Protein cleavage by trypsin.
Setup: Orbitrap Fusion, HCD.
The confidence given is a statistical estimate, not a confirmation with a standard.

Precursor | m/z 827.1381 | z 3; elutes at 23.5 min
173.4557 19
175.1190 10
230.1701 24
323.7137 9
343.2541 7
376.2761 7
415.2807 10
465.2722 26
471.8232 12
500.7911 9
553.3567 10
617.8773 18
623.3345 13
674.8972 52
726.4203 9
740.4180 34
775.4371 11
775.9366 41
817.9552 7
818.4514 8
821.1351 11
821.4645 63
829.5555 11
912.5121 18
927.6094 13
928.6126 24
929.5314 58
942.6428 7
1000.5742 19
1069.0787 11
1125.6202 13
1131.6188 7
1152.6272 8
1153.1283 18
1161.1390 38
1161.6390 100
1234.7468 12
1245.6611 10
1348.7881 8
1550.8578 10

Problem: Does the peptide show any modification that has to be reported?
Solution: Yes, the peptide is modified: a TMT 6/10/11-plex tag on the N-terminus, a TMT 6/10/11-plex tag on K2 and a TMT 6/10/11-plex tag on K14.

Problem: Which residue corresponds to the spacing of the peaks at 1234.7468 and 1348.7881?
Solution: gap=114.0413; residue=asparagine (N); residue mass=114.0429

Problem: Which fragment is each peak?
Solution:
- y_1, 175.1190
- y_3++, 323.7137
- y_6, 929.5314
- y_6++, 465.2722
- y_7, 1000.5742
- y_7++, 500.7911
- y_8, 1131.6188
- y_9, 1245.6611
- y_9++, 623.3345
- y_14++, 1069.0787
- b_1, 343.2541
- b_3, 829.5555
- b_3++, 415.2807
- b_4, 942.6428
- b_4++, 471.8232
- b_5++, 553.3567
- b_6, 1234.7468
- b_6++, 617.8773
- b_7, 1348.7881
- b_7++, 674.8972
- b_8++, 740.4180
- b_9, 1550.8578
- b_9++, 775.9366
- y_6-NH3, 912.5121
- precursor-H2O+++, 821.1351
- precursor-NH3+++, 821.4645
- cleaved tag, 230.1701

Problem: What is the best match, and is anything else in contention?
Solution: (tmt)-LK(tmt)EIYENMAPGENK(tmt)R (confidence 99%)

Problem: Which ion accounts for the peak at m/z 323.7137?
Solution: m/z 323.7137 represents y_3++, namely the last 3 residues (NKR), charge 2+.

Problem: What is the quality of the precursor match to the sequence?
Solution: Expected m/z 827.1364; deviation +2.1 ppm.